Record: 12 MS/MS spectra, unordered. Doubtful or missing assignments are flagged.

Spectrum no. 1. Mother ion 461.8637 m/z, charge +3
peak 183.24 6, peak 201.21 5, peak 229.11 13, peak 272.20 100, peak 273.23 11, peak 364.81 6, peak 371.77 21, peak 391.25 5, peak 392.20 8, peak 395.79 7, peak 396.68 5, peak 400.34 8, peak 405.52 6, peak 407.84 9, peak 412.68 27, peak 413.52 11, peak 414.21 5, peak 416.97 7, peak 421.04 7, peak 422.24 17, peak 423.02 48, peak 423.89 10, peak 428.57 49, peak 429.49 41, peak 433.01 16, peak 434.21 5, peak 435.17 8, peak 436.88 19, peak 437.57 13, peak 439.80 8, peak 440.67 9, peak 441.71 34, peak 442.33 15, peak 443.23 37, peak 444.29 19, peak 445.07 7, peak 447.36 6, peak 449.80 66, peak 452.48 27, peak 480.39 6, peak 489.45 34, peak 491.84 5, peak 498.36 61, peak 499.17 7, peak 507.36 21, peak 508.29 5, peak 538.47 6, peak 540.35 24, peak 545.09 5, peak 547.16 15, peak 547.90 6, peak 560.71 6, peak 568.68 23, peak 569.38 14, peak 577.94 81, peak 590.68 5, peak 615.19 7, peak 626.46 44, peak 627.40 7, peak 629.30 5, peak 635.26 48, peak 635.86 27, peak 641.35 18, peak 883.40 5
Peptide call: LDNHFDTST(ph)PR picked at isotope +1
Confidence in the match: 60%
Could also be: LDNHFDTS(ph)TPR picked at isotope +1, 10%
The fragments leave the site open.
Labelled peaks under the best match: a2 at 201.21; b2 at 229.11; y2 at 272.20; b6^2 at 371.77; b7^2 at 422.24; precursor-H3PO4^3 at 428.57; y3-H2O at 435.17; y4-H3PO4 at 442.33; y7^2 at 452.48; b4 at 480.39; b9-H3PO4^2 at 507.36; y4 at 540.35; y9^2 at 577.94; y10^2 at 635.26; y5 at 641.35

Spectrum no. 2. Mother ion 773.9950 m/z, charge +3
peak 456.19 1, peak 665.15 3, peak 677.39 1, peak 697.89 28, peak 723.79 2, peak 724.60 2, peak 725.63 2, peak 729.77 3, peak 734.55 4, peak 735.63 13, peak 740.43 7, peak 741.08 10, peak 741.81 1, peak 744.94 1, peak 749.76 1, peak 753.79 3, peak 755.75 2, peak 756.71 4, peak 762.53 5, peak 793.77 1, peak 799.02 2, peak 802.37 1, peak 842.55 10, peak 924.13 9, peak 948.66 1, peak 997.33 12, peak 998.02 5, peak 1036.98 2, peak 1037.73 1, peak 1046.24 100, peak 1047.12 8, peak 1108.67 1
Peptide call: NNPFYSNEYATTDRS(ph)GAGFK picked at isotope +1
Confidence in the match: 70%
Could also be: NNPFYSNEYATT(ph)DRSGAGFK picked at isotope +1, 10%; NNPFYSNEYAT(ph)TDRSGAGFK picked at isotope +1, 10%
The fragments leave the site open.
Labelled peaks under the best match: y18^3 at 697.89; y19^3 at 735.63; precursor-H3PO4^3 at 741.08; y14^2 at 799.02; y15^2 at 842.55; y16^2 at 924.13; y17^2 or y18-H3PO4^2 at 997.33; y18^2 at 1046.24

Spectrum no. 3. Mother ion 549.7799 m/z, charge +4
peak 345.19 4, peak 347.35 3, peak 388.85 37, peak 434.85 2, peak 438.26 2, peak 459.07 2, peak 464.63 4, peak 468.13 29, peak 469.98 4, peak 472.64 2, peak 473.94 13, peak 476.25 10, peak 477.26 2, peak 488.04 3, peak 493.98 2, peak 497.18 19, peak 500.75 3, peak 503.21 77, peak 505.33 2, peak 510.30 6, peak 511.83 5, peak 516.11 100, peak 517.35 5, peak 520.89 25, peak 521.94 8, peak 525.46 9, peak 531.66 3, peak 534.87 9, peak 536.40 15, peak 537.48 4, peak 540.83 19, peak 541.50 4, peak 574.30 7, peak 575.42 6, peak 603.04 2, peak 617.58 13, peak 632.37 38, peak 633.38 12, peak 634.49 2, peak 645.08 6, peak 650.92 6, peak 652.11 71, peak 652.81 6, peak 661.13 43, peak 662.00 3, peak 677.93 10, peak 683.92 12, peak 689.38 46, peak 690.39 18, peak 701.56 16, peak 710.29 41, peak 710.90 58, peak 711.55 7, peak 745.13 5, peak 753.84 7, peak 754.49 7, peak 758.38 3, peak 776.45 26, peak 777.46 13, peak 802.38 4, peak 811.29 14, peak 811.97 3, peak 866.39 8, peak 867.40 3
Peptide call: KDGTS(ph)PTVKPAASVSGGVETVK picked at isotope +1
Confidence in the match: 80%
Could also be: KDGT(ph)SPTVKPAASVSGGVETVK picked at isotope +1, 10%; KDGTSPT(ph)VKPAASVSGGVETVK picked at isotope +1, 5%
The fragments leave the site open.
Labelled peaks under the best match: y3 at 347.35; y4 at 476.25; y4 13C at 477.26; b15^3 at 503.21; precursor-H3PO4^4 at 525.46; b12^2 at 617.58; y6 at 632.37; y6 13C at 633.38; b13^2 at 661.13; b21^3 or y21-H2O^3 at 683.92; y7 at 689.38; y7 13C at 690.39; b14-H2O^2 at 701.56; b14^2 at 710.29; y8 at 776.45; y8 13C at 777.46; b17^2 or b18-H3PO4^2 at 811.29; b8 at 866.39; b8 13C at 867.40

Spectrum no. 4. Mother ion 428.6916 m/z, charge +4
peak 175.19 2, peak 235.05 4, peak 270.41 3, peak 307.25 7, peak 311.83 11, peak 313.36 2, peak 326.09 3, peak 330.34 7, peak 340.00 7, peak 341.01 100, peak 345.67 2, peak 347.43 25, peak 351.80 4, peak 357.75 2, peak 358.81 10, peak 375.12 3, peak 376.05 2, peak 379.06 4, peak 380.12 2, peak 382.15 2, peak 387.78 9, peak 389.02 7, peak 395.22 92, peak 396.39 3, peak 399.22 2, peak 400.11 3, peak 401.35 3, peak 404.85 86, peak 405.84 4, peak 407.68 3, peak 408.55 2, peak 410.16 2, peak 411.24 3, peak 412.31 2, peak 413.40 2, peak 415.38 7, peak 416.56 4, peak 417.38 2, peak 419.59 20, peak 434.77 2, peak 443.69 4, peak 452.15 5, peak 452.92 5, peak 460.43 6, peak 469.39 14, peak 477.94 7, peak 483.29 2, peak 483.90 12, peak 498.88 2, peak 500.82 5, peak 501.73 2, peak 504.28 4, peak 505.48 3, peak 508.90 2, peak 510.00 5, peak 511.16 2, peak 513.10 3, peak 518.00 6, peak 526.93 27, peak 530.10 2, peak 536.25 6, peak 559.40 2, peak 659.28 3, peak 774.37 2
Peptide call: DFHMQDEDAGRPHR picked at isotope +1
Confidence in the match: 99%
Labelled peaks: y5^2 at 311.83; y6^2 at 347.43; b6^2 at 387.78; b3 at 400.11; y7^2 at 404.85; y8^2 at 469.39; y12^3 at 483.90; y9^2 at 526.93; b5 at 659.28; b6 at 774.37

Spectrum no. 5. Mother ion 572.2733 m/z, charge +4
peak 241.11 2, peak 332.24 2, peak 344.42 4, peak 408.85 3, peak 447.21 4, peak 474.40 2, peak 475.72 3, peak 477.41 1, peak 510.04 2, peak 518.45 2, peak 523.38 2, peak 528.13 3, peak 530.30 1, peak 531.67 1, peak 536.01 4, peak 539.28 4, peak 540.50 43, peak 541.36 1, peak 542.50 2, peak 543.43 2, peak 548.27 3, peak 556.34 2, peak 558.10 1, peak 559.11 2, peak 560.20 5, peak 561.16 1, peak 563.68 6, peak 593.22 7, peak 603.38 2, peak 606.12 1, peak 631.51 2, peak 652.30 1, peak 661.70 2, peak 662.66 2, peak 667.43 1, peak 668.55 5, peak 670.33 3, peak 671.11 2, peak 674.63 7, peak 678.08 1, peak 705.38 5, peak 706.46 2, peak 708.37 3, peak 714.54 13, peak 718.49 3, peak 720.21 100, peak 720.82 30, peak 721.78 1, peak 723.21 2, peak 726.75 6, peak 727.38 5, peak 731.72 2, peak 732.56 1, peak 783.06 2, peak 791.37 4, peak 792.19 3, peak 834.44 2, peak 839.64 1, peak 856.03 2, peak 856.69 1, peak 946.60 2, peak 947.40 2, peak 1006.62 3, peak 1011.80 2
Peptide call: no confident match

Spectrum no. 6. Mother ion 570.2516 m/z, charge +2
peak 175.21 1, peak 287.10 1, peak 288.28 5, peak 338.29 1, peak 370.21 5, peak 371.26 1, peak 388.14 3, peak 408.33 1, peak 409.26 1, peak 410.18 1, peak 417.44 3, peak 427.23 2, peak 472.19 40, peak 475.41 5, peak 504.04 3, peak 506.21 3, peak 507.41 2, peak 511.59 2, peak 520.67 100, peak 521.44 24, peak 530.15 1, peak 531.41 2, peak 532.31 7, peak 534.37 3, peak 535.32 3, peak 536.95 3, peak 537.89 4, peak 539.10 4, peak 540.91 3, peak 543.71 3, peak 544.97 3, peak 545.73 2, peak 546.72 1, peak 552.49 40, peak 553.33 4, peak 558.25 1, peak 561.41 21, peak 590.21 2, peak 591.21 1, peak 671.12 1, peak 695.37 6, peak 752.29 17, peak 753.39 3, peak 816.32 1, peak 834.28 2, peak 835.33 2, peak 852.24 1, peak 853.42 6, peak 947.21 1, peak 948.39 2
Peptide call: ERDAHY(ph)LR
Confidence in the match: 80%
Labelled peaks: y2 at 288.28; y5^2 at 370.21; b4 at 472.19; precursor-H2O^2 at 561.41; b6-NH3 at 835.33

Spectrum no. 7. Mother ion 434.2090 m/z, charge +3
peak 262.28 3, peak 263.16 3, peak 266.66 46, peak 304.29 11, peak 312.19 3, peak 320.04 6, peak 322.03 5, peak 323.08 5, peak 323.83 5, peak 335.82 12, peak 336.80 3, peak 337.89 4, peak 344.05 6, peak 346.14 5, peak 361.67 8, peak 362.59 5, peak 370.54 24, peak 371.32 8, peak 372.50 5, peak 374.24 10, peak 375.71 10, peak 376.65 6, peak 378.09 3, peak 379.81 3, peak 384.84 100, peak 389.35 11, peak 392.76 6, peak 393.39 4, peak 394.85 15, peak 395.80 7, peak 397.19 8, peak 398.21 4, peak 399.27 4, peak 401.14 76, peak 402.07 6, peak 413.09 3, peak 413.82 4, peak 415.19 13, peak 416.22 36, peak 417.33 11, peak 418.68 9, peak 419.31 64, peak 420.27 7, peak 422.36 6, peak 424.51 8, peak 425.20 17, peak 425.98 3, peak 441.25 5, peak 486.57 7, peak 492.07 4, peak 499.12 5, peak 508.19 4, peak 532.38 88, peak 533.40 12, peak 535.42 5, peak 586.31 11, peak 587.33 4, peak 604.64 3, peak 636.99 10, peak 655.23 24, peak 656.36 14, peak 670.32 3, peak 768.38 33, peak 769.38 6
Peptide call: RS(ph)PSFILDER picked at isotope +1
Confidence in the match: 70%
Could also be: RSPS(ph)FILDER picked at isotope +1, 10%
The fragments leave the site open.
Labelled peaks under the best match: y4^2 at 266.66; y2 at 304.29; b6-H3PO4^2 at 335.82; b6-H2O^2 at 375.71; b6^2 at 384.84; y6^2 at 397.19; precursor-H3PO4^3 at 401.14; y3 at 419.31; y3 13C at 420.27; b4 at 508.19; y4 at 532.38; y4 13C at 533.40; b5 at 655.23; b6 at 768.38; b6 13C at 769.38

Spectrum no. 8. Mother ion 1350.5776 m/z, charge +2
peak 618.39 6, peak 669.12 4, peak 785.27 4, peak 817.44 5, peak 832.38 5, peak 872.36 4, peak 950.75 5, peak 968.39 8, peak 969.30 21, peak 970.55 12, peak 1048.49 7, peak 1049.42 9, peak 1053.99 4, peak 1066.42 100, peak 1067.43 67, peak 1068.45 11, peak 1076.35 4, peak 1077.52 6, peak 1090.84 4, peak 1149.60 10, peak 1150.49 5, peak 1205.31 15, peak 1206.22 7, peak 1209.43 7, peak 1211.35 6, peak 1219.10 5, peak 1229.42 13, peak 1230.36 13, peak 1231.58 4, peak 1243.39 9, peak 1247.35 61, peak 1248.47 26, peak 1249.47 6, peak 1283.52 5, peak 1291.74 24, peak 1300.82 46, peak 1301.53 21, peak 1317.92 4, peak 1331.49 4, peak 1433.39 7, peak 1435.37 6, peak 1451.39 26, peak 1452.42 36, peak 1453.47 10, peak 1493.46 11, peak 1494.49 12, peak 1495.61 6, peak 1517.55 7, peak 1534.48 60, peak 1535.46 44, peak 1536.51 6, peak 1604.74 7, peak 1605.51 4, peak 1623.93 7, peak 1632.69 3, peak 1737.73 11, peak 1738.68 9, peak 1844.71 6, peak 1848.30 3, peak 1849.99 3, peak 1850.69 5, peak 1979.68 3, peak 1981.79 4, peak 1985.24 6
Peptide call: FEELEAIEDEFVT(ph)PPSS(ph)PTSSVK picked at isotope +2
Confidence in the match: 85%
Could also be: FEELEAIEDEFVT(ph)PPS(ph)SPTSSVK picked at isotope +2, 5%
The fragments leave the site open.
Labelled peaks under the best match: y6 at 618.39; y7 at 785.27; b7 at 832.38; y8 at 872.36; y10-H3PO4 at 968.39; y9 at 969.30; y10-NH3 at 1049.42; y10 at 1066.42; y10 13C at 1067.43; b9 at 1076.35; y11-H3PO4 at 1149.60; y11-H3PO4 13C at 1150.49; b10 at 1205.31; b10 13C at 1206.22; y21^2 at 1211.35; y11-H2O at 1229.42; y11-H2O 13C at 1230.36; y11 at 1247.35; precursor-H3PO4^2 at 1300.82; b12-H2O at 1433.39; b12 at 1451.39; y13 at 1493.46; y13 13C at 1494.49; b13-H3PO4 at 1534.48; b13-H3PO4 13C at 1535.46; b13 at 1632.69; y15 at 1737.73; y15 13C at 1738.68; y17 at 1979.68

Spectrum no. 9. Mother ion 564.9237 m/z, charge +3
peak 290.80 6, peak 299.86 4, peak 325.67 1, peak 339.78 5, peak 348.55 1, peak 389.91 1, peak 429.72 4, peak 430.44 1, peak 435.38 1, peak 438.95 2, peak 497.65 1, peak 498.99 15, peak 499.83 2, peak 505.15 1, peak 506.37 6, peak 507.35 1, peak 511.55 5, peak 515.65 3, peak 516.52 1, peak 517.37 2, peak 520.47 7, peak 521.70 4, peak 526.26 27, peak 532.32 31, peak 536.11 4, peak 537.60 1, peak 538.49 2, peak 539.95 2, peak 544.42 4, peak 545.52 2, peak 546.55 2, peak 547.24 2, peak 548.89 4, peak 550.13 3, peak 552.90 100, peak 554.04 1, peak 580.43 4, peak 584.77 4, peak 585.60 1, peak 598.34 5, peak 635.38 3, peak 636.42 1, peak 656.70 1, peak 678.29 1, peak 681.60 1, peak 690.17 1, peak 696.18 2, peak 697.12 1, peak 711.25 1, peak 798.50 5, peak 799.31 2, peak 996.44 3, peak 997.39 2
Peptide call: ESRRS(ph)PTYEAYPR picked at isotope +1
Confidence in the match: 65%
Could also be: ES(ph)RRSPTYEAYPR picked at isotope +1, 20%
The fragments leave the site open.
Labelled peaks under the best match: b5-H3PO4^2 at 299.86; y8^2 at 498.99; y4 at 506.37; y4 13C at 507.35; precursor-H3PO4^3 at 532.32; b10-H3PO4^2 at 580.43; b5-H3PO4 at 598.34; y5 at 635.38; y5 13C at 636.42; b5 at 696.18; b5 13C at 697.12; y6 at 798.50; y6 13C at 799.31; y8 at 996.44; y8 13C at 997.39

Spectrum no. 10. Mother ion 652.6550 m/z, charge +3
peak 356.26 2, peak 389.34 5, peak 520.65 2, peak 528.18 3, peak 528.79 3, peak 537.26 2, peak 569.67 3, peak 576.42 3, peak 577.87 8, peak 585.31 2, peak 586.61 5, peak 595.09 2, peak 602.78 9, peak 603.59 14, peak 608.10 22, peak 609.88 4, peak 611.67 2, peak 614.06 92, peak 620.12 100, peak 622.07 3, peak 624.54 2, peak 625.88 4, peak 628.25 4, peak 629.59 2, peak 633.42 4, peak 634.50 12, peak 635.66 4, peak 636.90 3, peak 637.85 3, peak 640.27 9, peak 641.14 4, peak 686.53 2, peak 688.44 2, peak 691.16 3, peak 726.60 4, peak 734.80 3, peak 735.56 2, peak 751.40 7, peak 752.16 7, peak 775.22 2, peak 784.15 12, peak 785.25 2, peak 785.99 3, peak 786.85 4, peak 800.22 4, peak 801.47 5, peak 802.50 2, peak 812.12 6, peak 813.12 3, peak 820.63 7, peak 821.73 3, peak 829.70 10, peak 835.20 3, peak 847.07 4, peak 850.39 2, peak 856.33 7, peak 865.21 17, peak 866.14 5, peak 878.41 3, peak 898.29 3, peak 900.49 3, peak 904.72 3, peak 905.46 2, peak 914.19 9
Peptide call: KASS(ph)GSADRDVILADLEK picked at isotope +1
Confidence in the match: 75%
Could also be: KAS(ph)SGSADRDVILADLEK picked at isotope +1, 10%; KASSGS(ph)ADRDVILADLEK picked at isotope +1, 10%
The fragments leave the site open.
Labelled peaks under the best match: b4-H3PO4 at 356.26; y3 at 389.34; b12-H3PO4^2 at 585.31; b17^3 or y17-H2O^3 at 603.59; precursor-H3PO4^3 at 620.12; b12^2 at 634.50; y6 at 688.44; b8 or b15^2 at 784.15; y7 at 801.47; y7 13C at 802.50; y16-H3PO4^2 at 829.70; y17-H3PO4^2 at 865.21; y8 at 900.49; y17^2 at 914.19

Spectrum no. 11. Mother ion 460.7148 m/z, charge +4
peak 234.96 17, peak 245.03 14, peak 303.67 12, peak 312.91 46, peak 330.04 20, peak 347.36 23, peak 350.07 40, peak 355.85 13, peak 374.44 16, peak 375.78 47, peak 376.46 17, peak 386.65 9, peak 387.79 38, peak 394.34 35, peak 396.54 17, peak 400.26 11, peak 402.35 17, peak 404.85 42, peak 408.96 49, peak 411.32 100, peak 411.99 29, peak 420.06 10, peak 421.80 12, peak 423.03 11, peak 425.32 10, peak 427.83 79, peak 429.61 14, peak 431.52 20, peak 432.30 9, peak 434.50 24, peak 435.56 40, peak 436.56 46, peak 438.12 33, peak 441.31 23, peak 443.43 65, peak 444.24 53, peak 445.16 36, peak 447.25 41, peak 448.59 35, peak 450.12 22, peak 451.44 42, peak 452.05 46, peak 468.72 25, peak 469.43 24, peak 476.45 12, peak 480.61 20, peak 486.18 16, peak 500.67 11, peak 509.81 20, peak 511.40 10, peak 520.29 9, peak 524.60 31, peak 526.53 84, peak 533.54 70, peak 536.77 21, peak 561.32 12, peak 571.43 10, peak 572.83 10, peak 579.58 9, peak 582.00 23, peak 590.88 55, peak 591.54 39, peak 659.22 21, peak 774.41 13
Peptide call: DFHMQDEDAGRPHRK picked at isotope +1
Confidence in the match: 99%
Labelled peaks: b6^2 at 387.79; y10^3 at 394.34; b3 at 400.26; y7^2 at 411.32; b7^2 at 452.05; y8^2 at 468.72; b8^2 at 509.81; y13^3 at 526.53; y9^2 at 533.54; y10^2 at 590.88; b5 at 659.22; b6 at 774.41

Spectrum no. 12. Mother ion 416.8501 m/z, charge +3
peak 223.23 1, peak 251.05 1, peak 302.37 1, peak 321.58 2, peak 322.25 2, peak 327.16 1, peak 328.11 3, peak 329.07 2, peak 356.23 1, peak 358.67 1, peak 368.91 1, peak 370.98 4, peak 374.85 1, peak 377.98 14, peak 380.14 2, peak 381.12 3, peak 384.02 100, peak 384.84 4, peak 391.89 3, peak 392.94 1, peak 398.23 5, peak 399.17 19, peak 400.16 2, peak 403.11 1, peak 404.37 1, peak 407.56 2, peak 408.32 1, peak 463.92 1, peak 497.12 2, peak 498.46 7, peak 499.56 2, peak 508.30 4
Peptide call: S(ph)SDKIEDAFR picked at isotope +1
Confidence in the match: 15%
Could also be: SS(ph)DKIEDAFR picked at isotope +1, 10%
The fragments leave the site open.
Labelled peaks under the best match: b6-H3PO4^2 at 321.58; y2 at 322.25; precursor-H3PO4^3 at 384.02; y4 at 508.30

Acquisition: Derived from Arabidopsis thaliana. The peptides come from proteins digested with trypsin. The instrument was LTQ Orbitrap. Fragment masses are of low resolution, good to about 0.5 m/z.